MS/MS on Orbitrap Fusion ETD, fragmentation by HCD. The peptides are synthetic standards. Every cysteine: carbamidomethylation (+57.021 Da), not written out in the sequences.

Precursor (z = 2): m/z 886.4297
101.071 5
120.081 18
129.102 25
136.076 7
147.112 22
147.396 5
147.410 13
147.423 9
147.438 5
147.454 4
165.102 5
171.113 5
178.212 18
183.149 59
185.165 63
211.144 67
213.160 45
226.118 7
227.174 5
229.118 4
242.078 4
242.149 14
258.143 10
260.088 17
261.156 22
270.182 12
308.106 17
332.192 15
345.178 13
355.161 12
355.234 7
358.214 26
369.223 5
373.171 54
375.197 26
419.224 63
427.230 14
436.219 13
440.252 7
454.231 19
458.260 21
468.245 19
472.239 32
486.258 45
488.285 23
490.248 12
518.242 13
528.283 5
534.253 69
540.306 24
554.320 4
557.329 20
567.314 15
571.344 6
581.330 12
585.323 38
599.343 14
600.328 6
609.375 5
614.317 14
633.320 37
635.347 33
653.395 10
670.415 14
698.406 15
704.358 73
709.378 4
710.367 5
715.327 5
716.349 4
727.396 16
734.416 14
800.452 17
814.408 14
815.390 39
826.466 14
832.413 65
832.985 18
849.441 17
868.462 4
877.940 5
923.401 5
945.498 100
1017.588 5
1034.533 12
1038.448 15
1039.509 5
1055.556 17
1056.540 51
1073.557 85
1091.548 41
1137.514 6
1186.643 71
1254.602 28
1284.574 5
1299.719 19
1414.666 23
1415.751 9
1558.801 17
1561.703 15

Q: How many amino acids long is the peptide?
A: Peptide length = 15 residues.

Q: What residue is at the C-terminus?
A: Residue: lysine (K).

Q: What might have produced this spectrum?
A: PLFCYGGQDVFLNNK
Confidence: 0.99

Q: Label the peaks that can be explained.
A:
147.112 y1+ +K
261.156 y2+ +N
375.197 y3+ +N
488.285 y4+ +L
635.347 y5+ +F
734.416 y6+ +V
849.441 y7+ +D
1034.533 y9+ +GQ
1091.548 y10+ +G
1254.602 y11+ +Y
1414.666 y12+ +C
1561.703 y13+ +F
211.144 b2+ +PL
358.214 b3+ +F
518.242 b4+ +C
923.401 b8+
1038.448 b9+ +D
1137.514 b10+ +V
1284.574 b11+ +F
129.102 y1-H2O+
832.413 y7-NH3+
1073.557 y10-H2O+
183.149 a2+
490.248 a4+
101.071 immonium Q
120.081 immonium F
136.076 immonium Y

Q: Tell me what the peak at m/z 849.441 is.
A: Assignment for m/z 849.441: y7+, i.e. the last 7 residues (DVFLNNK), charge 1+.